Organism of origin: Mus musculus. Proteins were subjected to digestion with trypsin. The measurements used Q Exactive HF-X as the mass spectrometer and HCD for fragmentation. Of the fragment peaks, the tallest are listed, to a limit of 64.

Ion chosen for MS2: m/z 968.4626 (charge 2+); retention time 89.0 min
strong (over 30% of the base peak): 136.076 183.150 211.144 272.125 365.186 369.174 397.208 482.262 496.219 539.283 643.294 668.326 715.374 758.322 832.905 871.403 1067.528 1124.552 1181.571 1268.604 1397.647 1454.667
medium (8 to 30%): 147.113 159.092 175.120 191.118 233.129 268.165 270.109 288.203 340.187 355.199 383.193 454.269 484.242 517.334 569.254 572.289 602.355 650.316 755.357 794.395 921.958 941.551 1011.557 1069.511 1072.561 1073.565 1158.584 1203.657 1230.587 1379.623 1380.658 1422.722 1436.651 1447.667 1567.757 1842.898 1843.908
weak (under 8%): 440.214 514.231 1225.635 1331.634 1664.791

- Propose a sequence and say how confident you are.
  VGDPLGESGGPVLDFMSMK
P(correct): 99%

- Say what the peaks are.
  1268.604 -> y12 | 1454.667 -> y14 | 183.150 -> internal-PL-CO | 832.905 -> y16(2+) | 643.294 -> y5 | 1181.571 -> y11 | 211.144 -> internal-PL | 397.208 -> internal-PLGE | 365.186 -> y3 | 668.326 -> b7 | 272.125 -> b3 | 758.322 -> y6 | 482.262 -> b5 | 1067.528 -> y9 | 1124.552 -> y10 | 871.403 -> y7 | 1397.647 -> y13 | 539.283 -> b6 | 369.174 -> b4 | 268.165 -> internal-PLG | 147.113 -> y1 | 454.269 -> a5 | 383.193 -> internal-GDPL | 755.357 -> b8 | 270.109 -> internal-GDP | 1567.757 -> y15 | 1436.651 -> y14-H2O | 484.242 -> internal-PLGES | 1379.623 -> y13-H2O | 650.316 -> b7-H2O | 1664.791 -> y16

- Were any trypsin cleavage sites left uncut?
  It has none.

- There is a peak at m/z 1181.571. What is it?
  m/z 1181.571, ion y11, the last 11 residues (GGPVLDFMSMK), charge 1+.

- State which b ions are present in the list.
  b3, b4, b5, b6, b7 and b8.